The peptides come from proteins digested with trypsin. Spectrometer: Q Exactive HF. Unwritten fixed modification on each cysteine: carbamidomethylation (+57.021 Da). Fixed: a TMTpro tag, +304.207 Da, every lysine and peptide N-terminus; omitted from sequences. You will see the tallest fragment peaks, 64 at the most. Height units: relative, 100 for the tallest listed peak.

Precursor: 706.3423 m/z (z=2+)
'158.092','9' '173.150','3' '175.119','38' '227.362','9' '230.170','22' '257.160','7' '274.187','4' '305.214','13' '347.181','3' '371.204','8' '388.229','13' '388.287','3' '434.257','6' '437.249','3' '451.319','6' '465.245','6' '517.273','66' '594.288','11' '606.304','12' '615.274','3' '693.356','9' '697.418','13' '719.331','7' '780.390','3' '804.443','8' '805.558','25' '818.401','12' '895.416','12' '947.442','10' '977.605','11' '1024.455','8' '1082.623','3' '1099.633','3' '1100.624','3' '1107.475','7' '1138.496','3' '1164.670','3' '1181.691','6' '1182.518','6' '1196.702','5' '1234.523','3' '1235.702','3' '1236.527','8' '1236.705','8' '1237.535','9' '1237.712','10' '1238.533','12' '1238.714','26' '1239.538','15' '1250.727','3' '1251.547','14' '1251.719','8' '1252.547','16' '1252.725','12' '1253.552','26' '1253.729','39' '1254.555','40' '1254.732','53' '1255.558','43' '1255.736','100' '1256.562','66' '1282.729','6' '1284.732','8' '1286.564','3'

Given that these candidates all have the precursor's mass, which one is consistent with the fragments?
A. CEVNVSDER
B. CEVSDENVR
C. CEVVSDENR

Final answer: B, CEVSDENVR.

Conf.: 0.99
Identified fragments: 158.09 (y1-NH3) | 175.12 (y1) | 257.16 (y2-NH3) | 274.19 (y2) | 305.21 (whole tag) | 371.20 (y3-NH3) | 388.23 (y3) | 437.25 (a1) | 465.25 (b1) | 517.27 (y4) | 594.29 (b2) | 615.27 (y5-NH3) | 693.36 (b3) | 719.33 (y6) | 780.39 (b4) | 818.40 (y7) | 895.42 (b5) | 947.44 (y8) | 1024.46 (b6) | 1138.50 (b7)